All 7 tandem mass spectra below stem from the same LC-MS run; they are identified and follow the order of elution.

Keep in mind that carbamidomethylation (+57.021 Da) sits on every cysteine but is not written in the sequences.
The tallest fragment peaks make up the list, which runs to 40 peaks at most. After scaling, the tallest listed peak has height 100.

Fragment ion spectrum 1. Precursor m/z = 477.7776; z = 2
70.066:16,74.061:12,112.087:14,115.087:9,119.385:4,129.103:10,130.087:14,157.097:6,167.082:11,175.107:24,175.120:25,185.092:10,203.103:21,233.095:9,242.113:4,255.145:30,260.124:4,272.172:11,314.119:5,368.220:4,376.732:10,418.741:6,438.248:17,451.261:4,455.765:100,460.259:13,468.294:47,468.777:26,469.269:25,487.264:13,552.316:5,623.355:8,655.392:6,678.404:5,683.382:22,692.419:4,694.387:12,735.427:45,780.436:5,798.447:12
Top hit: TTGARPVPR
Posterior probability: 98%
Explained intensity: 61%
Residues whose order the peaks leave open: A4-R5, P6-V7
Identified fragments:
- 175.120: y1
- 272.172: y2
- 468.294: y4
- 376.732: y7 2+
- 203.103: b2
- 260.124: b3
- 487.264: b5
- 683.382: b7
- 780.436: b8
- 255.145: y2-NH3
- 678.404: y6-NH3
- 735.427: y7-NH3
- 368.220: y7-NH3 2+
- 418.741: y8-NH3 2+
- 185.092: b2-H2O
- 242.113: b3-H2O
- 74.061: a1
- 175.107: a2
- 655.392: a7
- 468.777: p-H2O 2+
- 469.269: p-NH3 2+
- 70.066: immonium P
- 112.087: immonium R-NH3

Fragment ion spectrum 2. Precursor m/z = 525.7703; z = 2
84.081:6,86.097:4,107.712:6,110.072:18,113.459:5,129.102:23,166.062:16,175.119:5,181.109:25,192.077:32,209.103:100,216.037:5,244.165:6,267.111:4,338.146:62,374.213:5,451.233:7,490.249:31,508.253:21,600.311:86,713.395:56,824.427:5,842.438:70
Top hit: AHELPEQAR
Posterior probability: 99%
Explained intensity: 80%
Residues whose order the peaks leave open: P5-E6, Q7-A8
Identified fragments:
- 175.119: y1
- 374.213: y3
- 600.311: y5
- 713.395: y6
- 842.438: y7
- 490.249: y8 2+
- 209.103: b2
- 338.146: b3
- 451.233: b4
- 824.427: y7-H2O
- 181.109: a2
- 267.111: HE internal
- 86.097: immonium L/I
- 110.072: immonium H

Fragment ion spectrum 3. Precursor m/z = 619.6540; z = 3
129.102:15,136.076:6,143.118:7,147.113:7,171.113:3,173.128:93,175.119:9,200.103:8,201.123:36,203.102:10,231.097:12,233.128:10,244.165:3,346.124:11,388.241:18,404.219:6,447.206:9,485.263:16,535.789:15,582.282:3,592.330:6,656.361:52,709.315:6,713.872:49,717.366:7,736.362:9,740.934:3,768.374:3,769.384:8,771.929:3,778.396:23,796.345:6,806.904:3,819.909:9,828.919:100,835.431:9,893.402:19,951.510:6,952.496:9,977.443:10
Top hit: TVTEDAGLTPVAGAADGRR
Posterior probability: 99%
Explained intensity: 77%
Residues whose order the peaks leave open: T1-V2, A6-G7, P10-D16, G17-R18
Identified fragments:
- 175.119: y1
- 388.241: y3
- 485.263: y10 2+
- 535.789: y11 2+
- 592.330: y12 2+
- 656.361: y14 2+
- 713.872: y15 2+
- 778.396: y16 2+
- 828.919: y17 2+
- 201.123: b2
- 951.510: y10-H2O
- 952.496: y10-NH3
- 819.909: y17-H2O 2+
- 173.128: a2
- 143.118: GL-CO internal
- 171.113: GL internal
- 200.103: AGA internal
- 203.102: TE-CO internal
- 231.097: TE internal
- 346.124: TED internal

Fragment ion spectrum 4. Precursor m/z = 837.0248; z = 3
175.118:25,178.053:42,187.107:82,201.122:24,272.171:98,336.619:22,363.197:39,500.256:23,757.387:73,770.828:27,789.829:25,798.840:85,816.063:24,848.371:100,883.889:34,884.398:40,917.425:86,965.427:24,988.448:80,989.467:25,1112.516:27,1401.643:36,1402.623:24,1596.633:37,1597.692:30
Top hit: SVDDYYAVGSGDEYACGSLHSTR
Posterior probability: 99%
Explained intensity: 58%
Residues whose order the peaks leave open: S1-V2, D3-Y5, G9-A15, G17-L19, S21-T22
Identified fragments:
- 175.118: y1
- 363.197: y3
- 500.256: y4
- 757.387: y7
- 917.425: y8
- 798.840: y15 2+
- 848.371: y16 2+
- 883.889: y17 2+
- 965.427: y18 2+
- 187.107: b2
- 789.829: y15-H2O 2+
- 201.122: SL internal
- 884.398: y17 2+ 13C

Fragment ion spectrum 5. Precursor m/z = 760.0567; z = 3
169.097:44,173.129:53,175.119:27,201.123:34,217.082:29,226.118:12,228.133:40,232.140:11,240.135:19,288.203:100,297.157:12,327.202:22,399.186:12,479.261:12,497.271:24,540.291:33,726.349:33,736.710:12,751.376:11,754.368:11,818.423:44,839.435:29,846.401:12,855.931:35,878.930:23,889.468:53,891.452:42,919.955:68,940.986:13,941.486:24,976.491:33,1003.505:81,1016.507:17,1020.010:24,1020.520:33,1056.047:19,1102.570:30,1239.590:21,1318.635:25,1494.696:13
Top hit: APAGTVAGVSSYQLHIADHDIR
Posterior probability: 99%
Explained intensity: 62%
Residues whose order the peaks leave open: A1-P2, G8-L14, A17-D18, H19-D20
Identified fragments:
- 175.119: y1
- 288.203: y2
- 540.291: y4
- 726.349: y6
- 839.435: y7
- 976.491: y8
- 855.931: y15 2+
- 891.452: y16 2+
- 940.986: y17 2+
- 1020.010: y19 2+
- 169.097: b2
- 240.135: b3
- 297.157: b4
- 497.271: b6
- 818.423: y14-H2O 2+
- 479.261: b6-H2O
- 173.129: TV-CO internal
- 201.123: TV internal
- 226.118: PAG internal
- 228.133: VAG internal
- 327.202: VAGV internal
- 941.486: y17 2+ 13C
- 1020.520: y19 2+ 13C

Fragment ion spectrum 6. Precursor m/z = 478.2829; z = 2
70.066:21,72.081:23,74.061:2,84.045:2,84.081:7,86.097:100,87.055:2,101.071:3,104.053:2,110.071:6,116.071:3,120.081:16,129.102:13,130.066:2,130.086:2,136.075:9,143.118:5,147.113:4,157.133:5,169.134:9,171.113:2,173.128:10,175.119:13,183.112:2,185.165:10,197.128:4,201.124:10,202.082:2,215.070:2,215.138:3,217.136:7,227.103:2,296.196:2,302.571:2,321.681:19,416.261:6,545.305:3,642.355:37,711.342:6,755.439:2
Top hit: LSLPELQR
Posterior probability: 98%
Explained intensity: 61%
Residues whose order the peaks leave open: L1-S2, L6-Q7
Identified fragments:
- 175.119: y1
- 416.261: y3
- 545.305: y4
- 642.355: y5
- 321.681: y5 2+
- 755.439: y6
- 201.124: b2
- 183.112: b2-H2O
- 296.196: b3-H2O
- 173.128: a2
- 227.103: PE internal
- 70.066: immonium P
- 84.045: immonium E-H2O
- 86.097: immonium L/I
- 101.071: immonium Q

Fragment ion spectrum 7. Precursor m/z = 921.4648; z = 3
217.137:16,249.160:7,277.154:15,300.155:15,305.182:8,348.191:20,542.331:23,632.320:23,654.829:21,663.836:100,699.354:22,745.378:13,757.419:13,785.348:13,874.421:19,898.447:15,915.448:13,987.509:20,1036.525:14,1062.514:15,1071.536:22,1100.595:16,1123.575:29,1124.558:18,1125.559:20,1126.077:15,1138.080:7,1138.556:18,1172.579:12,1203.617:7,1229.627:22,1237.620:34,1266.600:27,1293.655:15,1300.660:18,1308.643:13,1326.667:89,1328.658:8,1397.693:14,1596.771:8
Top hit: LYAVNPEAGFFGVAPGTGEQTNPNAIK
Posterior probability: 90%
Explained intensity: 57%
Residues whose order the peaks leave open: L1-Y2, V4-G9, F11-G12, G18-Q20, T21-N22, P23-K27
Identified fragments:
- 542.331: y5
- 757.419: y7
- 1071.536: y10
- 1172.579: y11
- 1229.627: y12
- 1326.667: y13
- 663.836: y13 2+
- 1397.693: y14
- 699.354: y14 2+
- 277.154: b2
- 348.191: b3
- 915.448: b9
- 1062.514: b10
- 1266.600: b12
- 1308.643: y13-H2O
- 654.829: y13-H2O 2+
- 898.447: b9-NH3
- 249.160: a2

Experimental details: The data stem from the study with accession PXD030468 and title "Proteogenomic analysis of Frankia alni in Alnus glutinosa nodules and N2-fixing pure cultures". In terms of species, the sample is from Frankia alni. Protease for the digest: trypsin. Data were collected on Q Exactive HF.